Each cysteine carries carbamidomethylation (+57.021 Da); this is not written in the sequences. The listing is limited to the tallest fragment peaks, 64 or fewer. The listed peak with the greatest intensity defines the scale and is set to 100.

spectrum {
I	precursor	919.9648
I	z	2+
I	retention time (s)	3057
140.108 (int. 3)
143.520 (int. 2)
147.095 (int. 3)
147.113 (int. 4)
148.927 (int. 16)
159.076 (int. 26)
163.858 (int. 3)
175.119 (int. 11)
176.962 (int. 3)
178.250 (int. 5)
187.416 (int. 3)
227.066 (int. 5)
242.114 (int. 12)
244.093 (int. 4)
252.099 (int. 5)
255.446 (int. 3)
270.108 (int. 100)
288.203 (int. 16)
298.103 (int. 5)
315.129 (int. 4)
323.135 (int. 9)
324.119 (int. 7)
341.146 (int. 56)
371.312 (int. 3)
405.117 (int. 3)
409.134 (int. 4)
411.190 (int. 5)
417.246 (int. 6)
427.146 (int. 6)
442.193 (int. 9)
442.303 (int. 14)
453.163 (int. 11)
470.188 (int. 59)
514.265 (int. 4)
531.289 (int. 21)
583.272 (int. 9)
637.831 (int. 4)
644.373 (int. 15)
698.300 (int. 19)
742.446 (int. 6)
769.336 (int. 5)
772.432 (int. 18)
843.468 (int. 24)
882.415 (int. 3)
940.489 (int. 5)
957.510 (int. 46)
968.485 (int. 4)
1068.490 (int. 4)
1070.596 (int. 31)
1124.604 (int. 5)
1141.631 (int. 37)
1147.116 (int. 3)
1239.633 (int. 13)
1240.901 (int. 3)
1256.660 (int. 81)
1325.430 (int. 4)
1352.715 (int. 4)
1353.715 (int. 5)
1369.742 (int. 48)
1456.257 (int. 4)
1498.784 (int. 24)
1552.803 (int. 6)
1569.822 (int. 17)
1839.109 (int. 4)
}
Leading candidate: (+26.02)-DQAEIDALNAQINELR, 85%
Modified residues: an acetaldehyde adduct on the N-terminus
Error: -1.1 ppm
Cleavages seen: 14 of 15
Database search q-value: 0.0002
Order not shown by the fragments: D1-Q2
Matched peaks:
ion	m/z
y(1)+	175.119
a(2)+	242.114
int NE	244.093
b(2)-H2O+	252.099
b(2)+	270.108
y(2)+	288.203
b(3)-H2O+	323.135
b(3)-NH3+	324.119
b(3)+	341.146
y(3)+	417.246
a(4)+	442.193
b(4)-NH3+	453.163
b(4)+	470.188
y(4)-NH3+	514.265
y(4)+	531.289
b(5)+	583.272
y(5)+	644.373
b(6)+	698.300
b(7)+	769.336
y(6)+	772.432
y(7)+	843.468
b(8)+	882.415
y(8)-NH3+	940.489
y(8)+	957.510
y(9)+	1070.596
y(10)-NH3+	1124.604
y(10)+	1141.631
y(11)-NH3+	1239.633
y(11)+	1256.660
y(12)-NH3+	1352.715
y(12)-NH3+ 13C	1353.715
y(12)+	1369.742
y(13)+	1498.784
y(14)-NH3+	1552.803
y(14)+	1569.822

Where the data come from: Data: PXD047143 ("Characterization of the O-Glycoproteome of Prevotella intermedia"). Taxonomy: Prevotella intermedia ATCC 25611 = DSM 20706. Recorded for this sample: strain: ATCC 25611. Protease: trypsin. The data come from Orbitrap Fusion Lumos.